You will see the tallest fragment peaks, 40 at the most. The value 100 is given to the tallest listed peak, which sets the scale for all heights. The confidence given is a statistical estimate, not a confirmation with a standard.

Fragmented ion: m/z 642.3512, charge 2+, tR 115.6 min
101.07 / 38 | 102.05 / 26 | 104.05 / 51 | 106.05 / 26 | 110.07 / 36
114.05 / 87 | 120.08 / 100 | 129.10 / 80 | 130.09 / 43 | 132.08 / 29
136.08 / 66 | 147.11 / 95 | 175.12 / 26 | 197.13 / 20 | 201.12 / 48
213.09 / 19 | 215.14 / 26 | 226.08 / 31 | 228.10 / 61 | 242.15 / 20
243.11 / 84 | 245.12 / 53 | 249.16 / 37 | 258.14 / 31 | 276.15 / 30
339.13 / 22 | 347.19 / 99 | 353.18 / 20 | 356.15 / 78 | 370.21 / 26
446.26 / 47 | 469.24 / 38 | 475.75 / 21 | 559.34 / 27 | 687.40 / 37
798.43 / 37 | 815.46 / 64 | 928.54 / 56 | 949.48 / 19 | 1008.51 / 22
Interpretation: (+42.01)-ANQLQQLVAEK - 99%
Chemical formula: C55H94N16O19; Monoisotopic mass: 1282.6881 Da; Explained intensity: 63%; Backbone bonds with an ion: 10 of 10; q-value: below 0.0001; Species: Sparus aurata; Observed mass: 1282.688 Da
Peak annotations:
101.07 / 38 [imm Q] | 102.05 / 26 [imm E] | 104.05 / 51 [none] | 106.05 / 26 [none] | 110.07 / 36 [none]
114.05 / 87 [b1] | 120.08 / 100 [none] | 129.10 / 80 [y1-H2O] | 130.09 / 43 [y1-NH3] | 132.08 / 29 [none]
136.08 / 66 [none] | 147.11 / 95 [y1] | 175.12 / 26 [none] | 197.13 / 20 [none] | 201.12 / 48 [none]
213.09 / 19 [none] | 215.14 / 26 [none] | 226.08 / 31 [none] | 228.10 / 61 [b2] | 242.15 / 20 [int. QL]
243.11 / 84 [int. NQ] | 245.12 / 53 [none] | 249.16 / 37 [none] | 258.14 / 31 [y2-H2O] | 276.15 / 30 [y2]
339.13 / 22 [b3-NH3] | 347.19 / 99 [y3] | 353.18 / 20 [none] | 356.15 / 78 [b3] | 370.21 / 26 [int. QLQ]
446.26 / 47 [y4] | 469.24 / 38 [b4] | 475.75 / 21 [none] | 559.34 / 27 [y5] | 687.40 / 37 [y6]
798.43 / 37 [y7-NH3] | 815.46 / 64 [y7] | 928.54 / 56 [y8] | 949.48 / 19 [none] | 1008.51 / 22 [none]

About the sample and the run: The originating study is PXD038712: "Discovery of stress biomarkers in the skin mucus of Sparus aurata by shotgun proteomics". Taxon: Sparus aurata. Cleaved with trypsin. Instrument = Q Exactive.